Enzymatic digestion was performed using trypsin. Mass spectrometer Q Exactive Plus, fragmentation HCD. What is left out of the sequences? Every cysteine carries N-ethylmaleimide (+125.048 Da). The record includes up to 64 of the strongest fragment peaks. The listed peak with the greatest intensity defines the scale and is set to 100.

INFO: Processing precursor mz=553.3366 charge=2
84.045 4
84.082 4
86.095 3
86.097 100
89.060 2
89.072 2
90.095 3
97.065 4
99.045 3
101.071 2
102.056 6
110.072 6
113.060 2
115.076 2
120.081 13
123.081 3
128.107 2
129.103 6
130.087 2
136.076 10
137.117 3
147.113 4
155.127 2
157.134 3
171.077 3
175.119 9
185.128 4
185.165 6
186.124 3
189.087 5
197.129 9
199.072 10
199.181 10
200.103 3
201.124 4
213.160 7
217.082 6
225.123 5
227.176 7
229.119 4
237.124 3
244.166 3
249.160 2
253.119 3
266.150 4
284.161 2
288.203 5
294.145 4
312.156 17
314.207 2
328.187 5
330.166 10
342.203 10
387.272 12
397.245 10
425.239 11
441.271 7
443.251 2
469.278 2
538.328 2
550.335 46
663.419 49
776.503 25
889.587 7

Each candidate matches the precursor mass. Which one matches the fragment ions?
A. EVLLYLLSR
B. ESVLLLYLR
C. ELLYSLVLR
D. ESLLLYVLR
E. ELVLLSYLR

ESLLLYVLR (D).

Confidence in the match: 99%
Identified fragments:
Imm-E-H2O	84.045
Imm-L/I	86.097
a(1)	102.056
Imm-Y	136.076
y(1)	175.119
int(VL-CO)	185.165
a(2)	189.087
b(2)-H2O	199.072
int(LL-CO)	199.181
int(SL)	201.124
int(VL)	213.160
b(2)	217.082
int(LL)	227.176
y(2)	288.203
b(3)-H2O	312.156
int(SLL)	314.207
b(3)	330.166
y(3)	387.272
b(4)-H2O	425.239
b(4)	443.251
b(5)-H2O	538.328
y(4)	550.335
y(5)	663.419
y(6)	776.503
y(7)	889.587